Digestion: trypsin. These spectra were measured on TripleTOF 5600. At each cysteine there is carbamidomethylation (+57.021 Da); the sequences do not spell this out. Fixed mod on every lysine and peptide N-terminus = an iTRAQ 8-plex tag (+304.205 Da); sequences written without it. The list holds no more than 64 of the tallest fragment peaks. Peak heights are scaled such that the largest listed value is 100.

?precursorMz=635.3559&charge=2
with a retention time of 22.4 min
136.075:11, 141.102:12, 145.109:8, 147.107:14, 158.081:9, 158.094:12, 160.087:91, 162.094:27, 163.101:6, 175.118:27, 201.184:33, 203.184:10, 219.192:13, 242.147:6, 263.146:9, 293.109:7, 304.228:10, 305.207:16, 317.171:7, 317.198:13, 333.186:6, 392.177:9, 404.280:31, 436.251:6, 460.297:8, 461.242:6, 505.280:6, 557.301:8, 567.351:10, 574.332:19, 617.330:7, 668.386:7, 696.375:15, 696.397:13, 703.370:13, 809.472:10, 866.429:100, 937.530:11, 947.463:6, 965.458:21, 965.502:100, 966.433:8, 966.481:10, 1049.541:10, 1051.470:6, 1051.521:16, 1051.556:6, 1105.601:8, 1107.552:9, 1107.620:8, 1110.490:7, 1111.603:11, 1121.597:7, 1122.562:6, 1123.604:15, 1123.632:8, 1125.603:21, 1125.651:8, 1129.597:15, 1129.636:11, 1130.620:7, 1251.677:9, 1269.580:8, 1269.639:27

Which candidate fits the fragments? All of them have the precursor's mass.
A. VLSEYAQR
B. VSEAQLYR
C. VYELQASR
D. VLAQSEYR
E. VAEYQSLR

Final answer: C, VYELQASR. The b and y ions that match come to 3 for A, 3 for B, 11 for C, 3 for D and 3 for E.

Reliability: 0.99
Peak identities: y7 (866.429), b1 (404.280), y1 (175.118), y5 (574.332), b3 (696.397), y6 (703.370), y1-NH3 (158.094), Imm-Y (136.075), b5 (937.530), b2 (567.351), b4 (809.472), y5-NH3 (557.301), a3 (668.386), y3 (333.186), y4 (461.242)